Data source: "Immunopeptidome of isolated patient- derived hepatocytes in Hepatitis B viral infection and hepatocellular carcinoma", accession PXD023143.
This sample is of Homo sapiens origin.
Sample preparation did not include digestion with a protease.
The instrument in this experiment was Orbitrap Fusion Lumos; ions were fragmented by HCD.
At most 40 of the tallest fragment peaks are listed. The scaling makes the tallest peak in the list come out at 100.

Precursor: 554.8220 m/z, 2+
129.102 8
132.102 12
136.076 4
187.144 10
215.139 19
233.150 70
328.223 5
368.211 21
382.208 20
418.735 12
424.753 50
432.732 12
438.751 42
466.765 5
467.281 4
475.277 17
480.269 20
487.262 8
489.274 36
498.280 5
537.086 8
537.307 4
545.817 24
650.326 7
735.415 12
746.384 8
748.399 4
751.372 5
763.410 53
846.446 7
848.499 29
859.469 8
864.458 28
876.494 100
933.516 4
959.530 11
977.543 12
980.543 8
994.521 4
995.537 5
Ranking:
* KSRDYLLTL (prob. 99%)
Chemical formula: C50H85N13O15; Theoretical neutral mass: 1107.6288 Da; Error: +0.6 ppm; Share of listed intensity explained: 70%; Cleavages seen: 6 of 8
What each peak is:
129.102 8 ?
132.102 12 y1
136.076 4 Imm-Y
187.144 10 ?
215.139 19 y2-H2O
233.150 70 y2
328.223 5 y3-H2O
368.211 21 ?
382.208 20 b6(2+)
418.735 12 ?
424.753 50 ?
432.732 12 ?
438.751 42 b7(2+)
466.765 5 ?
467.281 4 ?
475.277 17 ?
480.269 20 b8-H2O(2+)
487.262 8 b4
489.274 36 b8(2+)
498.280 5 ?
537.086 8 ?
537.307 4 ?
545.817 24 precursor-H2O(2+)
650.326 7 b5
735.415 12 a6
746.384 8 b6-NH3
748.399 4 ?
751.372 5 ?
763.410 53 b6
846.446 7 ?
848.499 29 a7
859.469 8 b7-NH3
864.458 28 ?
876.494 100 b7
933.516 4 ?
959.530 11 b8-H2O
977.543 12 b8
980.543 8 y8
994.521 4 ?
995.537 5 ?